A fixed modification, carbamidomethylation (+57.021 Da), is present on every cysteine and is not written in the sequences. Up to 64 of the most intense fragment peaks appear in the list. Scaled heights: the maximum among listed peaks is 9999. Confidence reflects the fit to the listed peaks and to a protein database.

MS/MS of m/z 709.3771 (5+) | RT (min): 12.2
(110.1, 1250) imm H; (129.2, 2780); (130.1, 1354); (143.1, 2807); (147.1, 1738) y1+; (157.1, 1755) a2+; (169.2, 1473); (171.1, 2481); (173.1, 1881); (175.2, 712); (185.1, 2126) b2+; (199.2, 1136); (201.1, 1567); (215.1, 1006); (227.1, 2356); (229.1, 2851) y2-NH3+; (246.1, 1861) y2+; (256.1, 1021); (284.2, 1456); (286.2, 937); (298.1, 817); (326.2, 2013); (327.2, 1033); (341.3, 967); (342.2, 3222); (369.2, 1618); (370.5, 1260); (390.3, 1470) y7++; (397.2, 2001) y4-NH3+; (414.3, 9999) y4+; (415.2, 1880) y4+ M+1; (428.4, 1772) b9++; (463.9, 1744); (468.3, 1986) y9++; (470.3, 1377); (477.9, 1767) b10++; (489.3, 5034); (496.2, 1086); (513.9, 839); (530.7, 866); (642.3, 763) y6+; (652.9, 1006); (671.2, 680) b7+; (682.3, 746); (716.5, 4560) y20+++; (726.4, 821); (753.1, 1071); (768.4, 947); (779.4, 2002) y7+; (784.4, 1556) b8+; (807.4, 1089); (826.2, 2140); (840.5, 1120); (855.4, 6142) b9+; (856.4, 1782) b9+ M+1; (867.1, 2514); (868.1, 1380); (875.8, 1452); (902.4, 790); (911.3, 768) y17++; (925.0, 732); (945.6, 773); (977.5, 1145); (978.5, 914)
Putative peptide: SPSSKPSLAVAVDSAPEVAVKEDLETGVHLDPAVK
How sure: 99%
Modifications: none
Calculated mass: 3541.8516 Da
Matched intensity: 44%

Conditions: Enzymatic digestion was performed using trypsin. What were the spectra measured on? Orbitrap Fusion Lumos. Expect fragment mass errors of up to 0.5 m/z.